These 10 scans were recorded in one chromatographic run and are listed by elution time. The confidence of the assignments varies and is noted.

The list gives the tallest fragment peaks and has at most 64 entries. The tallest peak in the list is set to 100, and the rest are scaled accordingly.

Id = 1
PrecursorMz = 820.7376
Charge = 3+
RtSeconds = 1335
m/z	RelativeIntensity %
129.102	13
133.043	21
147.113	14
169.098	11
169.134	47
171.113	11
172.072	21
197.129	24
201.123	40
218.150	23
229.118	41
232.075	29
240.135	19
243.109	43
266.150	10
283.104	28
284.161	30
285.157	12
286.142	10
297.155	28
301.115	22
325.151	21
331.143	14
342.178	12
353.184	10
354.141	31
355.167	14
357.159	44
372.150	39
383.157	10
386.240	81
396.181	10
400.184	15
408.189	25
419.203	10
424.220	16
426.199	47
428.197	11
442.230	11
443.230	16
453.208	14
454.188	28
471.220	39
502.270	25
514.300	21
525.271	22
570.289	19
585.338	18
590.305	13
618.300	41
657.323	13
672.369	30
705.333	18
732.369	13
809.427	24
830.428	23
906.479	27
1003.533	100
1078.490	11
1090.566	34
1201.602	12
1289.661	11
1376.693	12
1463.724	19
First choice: VEGNAVAC(cam)PVSSAQSPPHSAGAPAAK - secure, 99%
Formula: C103H166N32O36S | Error: +1.9 ppm
Identified fragments: 147.11 (y1) | 218.15 (y2) | 386.24 (y4) | 514.30 (y6) | 585.34 (y7) | 672.37 (y8) | 809.43 (y9) | 906.48 (y10) | 1003.53 (y11) | 502.27 (y11++) | 1090.57 (y12) | 1289.66 (y14) | 1376.69 (y15) | 1463.72 (y16) | 732.37 (y16++) | 830.43 (y18++) | 229.12 (b2) | 286.14 (b3) | 400.18 (b4) | 471.22 (b5) | 570.29 (b6) | 129.10 (y1-H2O) | 1201.60 (y13-NH3) | 383.16 (b4-NH3) | 453.21 (b5-H2O) | 201.12 (a2) | 169.10 (internal-AP) | 169.13 (internal-PV-CO) | 171.11 (internal-AV) | 172.07 (internal-GN) | 197.13 (internal-PV) | 232.08 (internal-AC(cam)) | 240.14 (internal-APA) | 243.11 (internal-GNA) | 266.15 (internal-PVS-H2O) | 283.10 (internal-EGN-H2O) | 284.16 (internal-PVS) | 285.16 (internal-NAV) | 297.16 (internal-AGAP) | 301.12 (internal-EGN) | 331.14 (internal-VAC(cam)) | 342.18 (internal-GNAV) | 357.16 (internal-C(cam)PV) | 372.15 (internal-EGNA) | 419.20 (internal-SPPH) | 428.20 (internal-VAC(cam)P) | 442.23 (internal-PVSSA) | 133.04 (imm C(cam))

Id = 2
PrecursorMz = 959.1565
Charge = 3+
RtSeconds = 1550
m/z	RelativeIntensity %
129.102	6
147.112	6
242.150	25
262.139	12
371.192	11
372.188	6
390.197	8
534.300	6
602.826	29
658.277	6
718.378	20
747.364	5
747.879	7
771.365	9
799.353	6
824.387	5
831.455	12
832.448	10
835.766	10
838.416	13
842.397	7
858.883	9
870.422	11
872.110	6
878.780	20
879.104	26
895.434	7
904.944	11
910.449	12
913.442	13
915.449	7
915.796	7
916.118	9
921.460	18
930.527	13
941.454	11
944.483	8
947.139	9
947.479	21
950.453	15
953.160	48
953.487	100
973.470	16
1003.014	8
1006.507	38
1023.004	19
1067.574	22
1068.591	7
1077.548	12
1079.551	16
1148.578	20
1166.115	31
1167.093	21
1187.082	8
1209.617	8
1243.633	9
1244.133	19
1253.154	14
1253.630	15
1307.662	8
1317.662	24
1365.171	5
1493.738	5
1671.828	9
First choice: IQESSPTKNNIAVSSDHHVISQLQDK - secure, 99%
Formula: C121H199N37O44 | Error: +0.2 ppm
Identified fragments: 147.11 (y1) | 262.14 (y2) | 390.20 (y3) | 718.38 (y6) | 831.46 (y7) | 930.53 (y8) | 1067.57 (y9) | 534.30 (y9++) | 602.83 (y10++) | 1493.74 (y13) | 747.36 (y13++) | 1003.01 (y18++) | 1166.12 (y21++) | 1209.62 (y22++) | 1253.15 (y23++) | 1317.66 (y24++) | 921.46 (y25+++) | 242.15 (b2) | 371.19 (b3) | 1671.83 (b16) | 904.94 (b17++) | 973.47 (b18++) | 1023.00 (b19++) | 1079.55 (b20++) | 1187.08 (b22++) | 1243.63 (b23++) | 1307.66 (b24++) | 1365.17 (b25++) | 129.10 (y1-H2O) | 372.19 (y3-H2O) | 1244.13 (y23-H2O++) | 953.16 (precursor-H2O+++) | 953.49 (precursor-NH3+++)

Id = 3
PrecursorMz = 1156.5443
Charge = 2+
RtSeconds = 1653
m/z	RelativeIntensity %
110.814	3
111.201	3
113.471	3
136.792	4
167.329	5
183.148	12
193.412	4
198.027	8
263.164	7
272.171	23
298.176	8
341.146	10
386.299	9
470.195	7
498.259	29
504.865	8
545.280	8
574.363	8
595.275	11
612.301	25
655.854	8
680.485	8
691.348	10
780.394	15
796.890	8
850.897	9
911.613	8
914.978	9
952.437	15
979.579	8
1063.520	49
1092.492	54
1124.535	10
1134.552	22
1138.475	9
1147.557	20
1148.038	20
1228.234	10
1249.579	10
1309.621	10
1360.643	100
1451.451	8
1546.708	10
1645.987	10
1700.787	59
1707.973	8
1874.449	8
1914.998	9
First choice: PLSAENPGGEPEAPGEGGPAPEPR - probable, 90%
Formula: C98H150N28O37 | Error: +1.0 ppm
Identified fragments: 272.17 (y2) | 780.39 (y8) | 1063.52 (y11) | 1134.55 (y12) | 1360.64 (y14) | 1546.71 (y16) | 1700.79 (y18) | 850.90 (y18++) | 298.18 (b3) | 498.26 (b5) | 612.30 (b6) | 952.44 (b10) | 1249.58 (b13) | 595.28 (b6-NH3) | 691.35 (b7-H2O) | 183.15 (a2) | 1147.56 (precursor-H2O++) | 1148.04 (precursor-NH3++) | 341.15 (internal-ENP)

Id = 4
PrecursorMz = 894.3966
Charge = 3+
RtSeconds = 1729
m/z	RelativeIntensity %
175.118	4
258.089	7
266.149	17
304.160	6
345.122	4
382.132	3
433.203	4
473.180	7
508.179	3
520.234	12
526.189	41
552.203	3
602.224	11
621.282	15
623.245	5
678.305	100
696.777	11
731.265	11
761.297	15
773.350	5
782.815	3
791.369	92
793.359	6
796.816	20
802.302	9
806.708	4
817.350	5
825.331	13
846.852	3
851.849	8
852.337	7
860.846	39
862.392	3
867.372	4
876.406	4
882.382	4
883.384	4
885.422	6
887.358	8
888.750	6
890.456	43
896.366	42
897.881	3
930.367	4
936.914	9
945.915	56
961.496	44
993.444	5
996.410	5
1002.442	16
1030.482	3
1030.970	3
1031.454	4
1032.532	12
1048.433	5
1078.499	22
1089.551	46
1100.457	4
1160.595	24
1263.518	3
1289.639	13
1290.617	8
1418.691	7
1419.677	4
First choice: GSHEDPPAPC(cam)SQEEAGAAVLGTSEER - secure, 99%
Formula: C108H169N33O45S | Error: +0.3 ppm
Identified fragments: 175.12 (y1) | 304.16 (y2) | 433.20 (y3) | 520.23 (y4) | 621.28 (y5) | 678.31 (y6) | 890.46 (y8) | 961.50 (y9) | 1032.53 (y10) | 1089.55 (y11) | 1160.60 (y12) | 1289.64 (y13) | 1418.69 (y14) | 1078.50 (y21++) | 526.19 (b5) | 623.25 (b6) | 1263.52 (b12) | 696.78 (b13++) | 761.30 (b14++) | 796.82 (b15++) | 825.33 (b16++) | 860.85 (b17++) | 896.37 (b18++) | 945.92 (b19++) | 1002.44 (b20++) | 936.91 (y18-H2O++) | 508.18 (b5-H2O) | 851.85 (b17-H2O++) | 852.34 (b17-NH3++) | 887.36 (b18-H2O++) | 993.44 (b20-H2O++) | 258.09 (internal-PC(cam)) | 266.15 (internal-PPA) | 345.12 (internal-PC(cam)S) | 473.18 (internal-PC(cam)SQ) | 602.22 (internal-PC(cam)SQE) | 731.27 (internal-PC(cam)SQEE)

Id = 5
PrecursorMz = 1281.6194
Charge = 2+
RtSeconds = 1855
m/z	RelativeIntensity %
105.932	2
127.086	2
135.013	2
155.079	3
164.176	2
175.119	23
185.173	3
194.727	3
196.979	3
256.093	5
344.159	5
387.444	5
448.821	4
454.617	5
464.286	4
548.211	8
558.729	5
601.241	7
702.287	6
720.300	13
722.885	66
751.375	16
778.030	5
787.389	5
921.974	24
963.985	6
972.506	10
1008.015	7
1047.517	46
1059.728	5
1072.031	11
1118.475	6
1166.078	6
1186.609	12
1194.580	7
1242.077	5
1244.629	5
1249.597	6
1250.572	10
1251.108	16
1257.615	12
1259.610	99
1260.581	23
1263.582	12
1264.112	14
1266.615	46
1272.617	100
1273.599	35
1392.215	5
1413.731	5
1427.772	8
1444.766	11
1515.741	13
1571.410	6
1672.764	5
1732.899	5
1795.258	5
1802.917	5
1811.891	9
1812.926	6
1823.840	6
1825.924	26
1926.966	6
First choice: SSGGMQATPATEGLARPQAPSSSAFR - probable, 90%
Formula: C106H172N34O38S | Error: -2.0 ppm
Identified fragments: 175.12 (y1) | 751.38 (y7) | 1047.52 (y10) | 1444.77 (y14) | 722.89 (y14++) | 921.97 (y18++) | 972.51 (y19++) | 1008.02 (y20++) | 1072.03 (y21++) | 1166.08 (y23++) | 548.21 (b6) | 720.30 (b8) | 1118.48 (b12) | 1515.74 (b16) | 1811.89 (b19) | 1194.58 (b25++) | 1186.61 (y11-NH3) | 1257.62 (y12-NH3) | 1825.92 (y18-NH3) | 1926.97 (y19-NH3) | 963.99 (y19-NH3++) | 601.24 (b7-H2O) | 702.29 (b8-H2O) | 1272.62 (precursor-H2O++)

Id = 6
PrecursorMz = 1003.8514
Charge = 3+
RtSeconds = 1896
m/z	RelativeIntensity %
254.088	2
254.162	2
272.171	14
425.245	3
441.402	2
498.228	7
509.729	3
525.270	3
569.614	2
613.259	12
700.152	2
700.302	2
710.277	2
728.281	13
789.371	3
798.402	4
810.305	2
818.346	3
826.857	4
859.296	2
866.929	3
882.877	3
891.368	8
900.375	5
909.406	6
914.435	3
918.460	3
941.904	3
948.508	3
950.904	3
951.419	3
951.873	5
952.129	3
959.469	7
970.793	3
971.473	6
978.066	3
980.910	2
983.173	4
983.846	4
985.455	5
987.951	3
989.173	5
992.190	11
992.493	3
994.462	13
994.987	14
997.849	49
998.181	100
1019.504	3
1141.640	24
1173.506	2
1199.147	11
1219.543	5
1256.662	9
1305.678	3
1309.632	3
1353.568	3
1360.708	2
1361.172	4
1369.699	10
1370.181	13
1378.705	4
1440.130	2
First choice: RPEDDDPTEQPRPPPRPTTSLLLEPR - uncertain, 60%
Identified fragments: 272.17 (y2) | 978.07 (y17++) | 1141.64 (y20++) | 1199.15 (y21++) | 1256.66 (y22++) | 1378.71 (y24++) | 254.16 (b2) | 498.23 (b4) | 613.26 (b5) | 728.28 (b6) | 1369.70 (b24++) | 1305.68 (y23-NH3++) | 1370.18 (y24-NH3++) | 710.28 (b6-H2O) | 1360.71 (b24-H2O++) | 1361.17 (b24-NH3++) | 997.85 (precursor-H2O+++) | 998.18 (precursor-NH3+++)

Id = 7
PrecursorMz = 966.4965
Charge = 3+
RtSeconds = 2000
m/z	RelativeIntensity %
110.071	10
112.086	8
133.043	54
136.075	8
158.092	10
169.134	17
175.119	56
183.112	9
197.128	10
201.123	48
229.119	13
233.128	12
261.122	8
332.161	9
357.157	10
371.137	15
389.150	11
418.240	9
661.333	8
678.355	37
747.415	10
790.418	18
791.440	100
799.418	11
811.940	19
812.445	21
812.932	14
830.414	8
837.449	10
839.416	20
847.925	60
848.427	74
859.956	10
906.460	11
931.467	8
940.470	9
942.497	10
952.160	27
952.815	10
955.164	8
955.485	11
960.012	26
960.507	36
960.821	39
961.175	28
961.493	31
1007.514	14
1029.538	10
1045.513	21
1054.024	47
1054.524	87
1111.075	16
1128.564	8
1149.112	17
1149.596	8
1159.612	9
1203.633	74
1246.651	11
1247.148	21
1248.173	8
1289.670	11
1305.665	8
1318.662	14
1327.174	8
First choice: EVC(cam)PVTHRPALYRDPVTDIPYATAR - probable, 90%
Formula: C128H201N37O38S | Error: +0.8 ppm
Identified fragments: 175.12 (y1) | 418.24 (y4) | 678.36 (y6) | 791.44 (y7) | 906.46 (y8) | 1007.51 (y9) | 1203.63 (y11) | 1318.66 (y12) | 960.01 (y17++) | 229.12 (b2) | 389.15 (b3) | 790.42 (b13++) | 847.93 (b14++) | 1054.02 (b18++) | 158.09 (y1-NH3) | 661.33 (y6-NH3) | 1029.54 (y18-NH3++) | 1246.65 (y22-NH3++) | 371.14 (b3-H2O) | 839.42 (b14-NH3++) | 1045.51 (b18-NH3++) | 201.12 (a2) | 960.82 (precursor-NH3+++) | 169.13 (internal-PV-CO) | 197.13 (internal-PV) | 233.13 (internal-PY-CO) | 261.12 (internal-PY) | 332.16 (internal-PYA) | 357.16 (internal-VC(cam)P) | 110.07 (imm H) | 112.09 (imm R-NH3) | 133.04 (imm C(cam)) | 136.08 (imm Y) | 848.43 (b14++ isotope) | 960.51 (y17++ isotope) | 1054.52 (b18++ isotope) | 1247.15 (y22-NH3++ isotope)

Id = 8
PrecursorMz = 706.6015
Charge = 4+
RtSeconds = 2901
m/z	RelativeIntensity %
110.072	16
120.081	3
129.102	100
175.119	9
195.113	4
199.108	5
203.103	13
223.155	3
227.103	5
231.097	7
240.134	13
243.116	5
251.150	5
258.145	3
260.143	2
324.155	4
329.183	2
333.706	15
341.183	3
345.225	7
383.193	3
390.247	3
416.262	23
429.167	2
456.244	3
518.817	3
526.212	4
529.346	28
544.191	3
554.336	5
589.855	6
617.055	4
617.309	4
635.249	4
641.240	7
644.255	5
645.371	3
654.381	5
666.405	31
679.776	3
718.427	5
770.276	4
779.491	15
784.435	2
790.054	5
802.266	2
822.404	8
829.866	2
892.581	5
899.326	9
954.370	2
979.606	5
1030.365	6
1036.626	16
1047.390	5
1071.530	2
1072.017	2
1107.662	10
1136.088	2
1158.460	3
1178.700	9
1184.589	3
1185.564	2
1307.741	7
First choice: TEKPPESDDEEMKEAAGSLLHLAGIR - secure, 99%
Formula: C119H195N33O44S | Error: +0.4 ppm
Identified fragments: 175.12 (y1) | 345.23 (y3) | 416.26 (y4) | 529.35 (y5) | 666.41 (y6) | 333.71 (y6++) | 779.49 (y7) | 390.25 (y7++) | 892.58 (y8) | 979.61 (y9) | 1036.63 (y10) | 518.82 (y10++) | 1107.66 (y11) | 554.34 (y11++) | 1178.70 (y12) | 589.86 (y12++) | 1307.74 (y13) | 654.38 (y13++) | 718.43 (y14++) | 1071.53 (y20++) | 790.05 (y22+++) | 822.40 (y23+++) | 617.06 (y23++++) | 231.10 (b2) | 456.24 (b4) | 645.37 (y13-H2O++) | 341.18 (b3-H2O) | 203.10 (a2) | 195.11 (internal-PP) | 199.11 (internal-PE-CO) | 223.16 (internal-LH-CO) | 227.10 (internal-PE) | 240.13 (internal-EK-H2O) | 251.15 (internal-LH) | 258.15 (internal-EK) | 260.14 (internal-MK) | 324.16 (internal-PPE) | 329.18 (internal-KEA) | 526.21 (internal-PPESD) | 544.19 (internal-PESDD) | 641.24 (internal-PPESDD) | 110.07 (imm H) | 617.31 (y23++++ isotope)

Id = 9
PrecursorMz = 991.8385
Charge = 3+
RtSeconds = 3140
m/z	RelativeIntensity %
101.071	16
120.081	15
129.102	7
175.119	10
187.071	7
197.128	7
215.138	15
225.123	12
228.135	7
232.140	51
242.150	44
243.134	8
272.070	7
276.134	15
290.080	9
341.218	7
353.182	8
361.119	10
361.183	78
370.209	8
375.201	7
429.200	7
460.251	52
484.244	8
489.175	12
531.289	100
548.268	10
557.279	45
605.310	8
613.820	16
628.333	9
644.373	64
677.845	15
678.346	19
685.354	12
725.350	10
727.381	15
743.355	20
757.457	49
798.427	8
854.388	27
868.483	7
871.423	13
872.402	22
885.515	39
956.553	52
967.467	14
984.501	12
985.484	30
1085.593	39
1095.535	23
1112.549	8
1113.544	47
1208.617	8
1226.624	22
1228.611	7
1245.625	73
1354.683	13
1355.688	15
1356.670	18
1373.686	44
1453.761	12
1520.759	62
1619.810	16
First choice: ELGEKADELQLQVFQC(cam)EAQLLAVEGR - secure, 99%
Formula: C128H209N35O44S | Error: +0.8 ppm
Identified fragments: 175.12 (y1) | 232.14 (y2) | 361.18 (y3) | 460.25 (y4) | 531.29 (y5) | 644.37 (y6) | 757.46 (y7) | 885.52 (y8) | 956.55 (y9) | 1085.59 (y10) | 1245.63 (y11) | 1373.69 (y12) | 1520.76 (y13) | 1619.81 (y14) | 243.13 (b2) | 429.20 (b4) | 628.33 (b6) | 743.36 (b7) | 872.40 (b8) | 985.48 (b9) | 1113.54 (b10) | 557.28 (b10++) | 1226.62 (b11) | 613.82 (b11++) | 1354.68 (b12) | 677.85 (b12++) | 1453.76 (b13) | 727.38 (b13++) | 868.48 (y8-NH3) | 1228.61 (y11-NH3) | 1355.69 (y12-H2O) | 1356.67 (y12-NH3) | 678.35 (y12-H2O++) | 225.12 (b2-H2O) | 725.35 (b7-H2O) | 854.39 (b8-H2O) | 967.47 (b9-H2O) | 484.24 (b9-H2O++) | 1095.54 (b10-H2O) | 548.27 (b10-H2O++) | 1208.62 (b11-H2O) | 605.31 (b11-NH3++) | 215.14 (a2) | 187.07 (internal-GE) | 228.14 (internal-QV) | 242.15 (internal-LQ) | 272.07 (internal-C(cam)E-H2O) | 276.13 (internal-FQ) | 290.08 (internal-C(cam)E) | 341.22 (internal-LQV) | 361.12 (internal-C(cam)EA) | 370.21 (internal-QLQ) | 375.20 (internal-QVF) | 489.18 (internal-QC(cam)EA) | 101.07 (imm Q) | 120.08 (imm F)

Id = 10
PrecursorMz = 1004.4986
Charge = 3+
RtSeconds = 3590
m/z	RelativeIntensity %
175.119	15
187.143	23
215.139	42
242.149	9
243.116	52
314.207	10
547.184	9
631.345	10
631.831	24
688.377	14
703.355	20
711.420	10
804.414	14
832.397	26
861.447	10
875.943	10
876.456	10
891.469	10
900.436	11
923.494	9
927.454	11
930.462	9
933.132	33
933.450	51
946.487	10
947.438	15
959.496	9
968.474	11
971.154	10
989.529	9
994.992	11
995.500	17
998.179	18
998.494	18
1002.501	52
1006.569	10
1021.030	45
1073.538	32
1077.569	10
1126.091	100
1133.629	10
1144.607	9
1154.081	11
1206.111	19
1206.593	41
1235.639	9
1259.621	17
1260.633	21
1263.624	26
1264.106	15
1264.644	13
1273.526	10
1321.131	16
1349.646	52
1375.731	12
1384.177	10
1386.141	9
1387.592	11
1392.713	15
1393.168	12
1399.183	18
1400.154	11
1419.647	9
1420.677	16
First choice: TLVGDDC(cam)PLPFLLLAIHC(cam)C(cam)NLEPSTR - probable, 90%
Formula: C131H211N35O40S3 | Error: +0.8 ppm
Identified fragments: 175.12 (y1) | 1273.53 (y10) | 1021.03 (y17++) | 1077.57 (y18++) | 1126.09 (y19++) | 1206.11 (y20++) | 1263.62 (y21++) | 1321.13 (y22++) | 1349.65 (y23++) | 1399.18 (y24++) | 215.14 (b2) | 314.21 (b3) | 187.14 (a2) | 998.49 (precursor-H2O+++)

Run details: Fragmentation: HCD. Material: synthetic peptides.